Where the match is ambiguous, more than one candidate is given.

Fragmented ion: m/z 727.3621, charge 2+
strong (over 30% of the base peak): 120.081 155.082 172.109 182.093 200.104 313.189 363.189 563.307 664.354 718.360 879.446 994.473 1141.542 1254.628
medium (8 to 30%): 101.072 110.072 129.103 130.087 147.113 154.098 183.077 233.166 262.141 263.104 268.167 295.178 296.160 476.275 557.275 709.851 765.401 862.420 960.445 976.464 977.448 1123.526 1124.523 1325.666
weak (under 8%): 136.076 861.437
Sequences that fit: {"QAIFDNTTSLTDK": "99%"}
Mods: none
Chemical formula: C62H100N16O24
Monoisotopic mass: 1452.7096 Da
Share of listed intensity explained: 91%
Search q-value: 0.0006
Organism: Homo sapiens
Residues the ladder does not order: none
Fragment ions:
  1141.542 y10
  120.081 Imm-F
  200.104 b2
  994.473 y9
  718.360 p-H2O²⁺
  313.189 b3
  879.446 y8
  182.093 b2-H2O
  172.109 a2
  363.189 y3
  1254.628 y11
  563.307 y5
  664.354 y6
  765.401 y7
  296.160 b3-NH3
  262.141 y2
  147.113 y1
  295.178 b3-H2O
  129.103 y1-H2O
  977.448 y9-NH3
  476.275 y4
  557.275 b5-H2O
  862.420 y8-NH3
  1124.523 y10-NH3
  101.072 a1
  263.104 internal-FD
  183.077 b2-NH3
  130.087 y1-NH3
  976.464 y9-H2O
  1123.526 y10-H2O
  960.445 b9-H2O
  1325.666 y12
  861.437 y8-H2O

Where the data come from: Organism: Homo sapiens. Experimental condition: strain: HEK293T; material: cells; genotype: overexpression of Flag-tagged human RIPK1; treatment: anti-Flag pull-down of Flag-RIPK1; extract: anti-Flag immunoprecipitate, in-gel tryptic digest. The digestion used trypsin. Instrument: Orbitrap Fusion; fragmentation: HCD.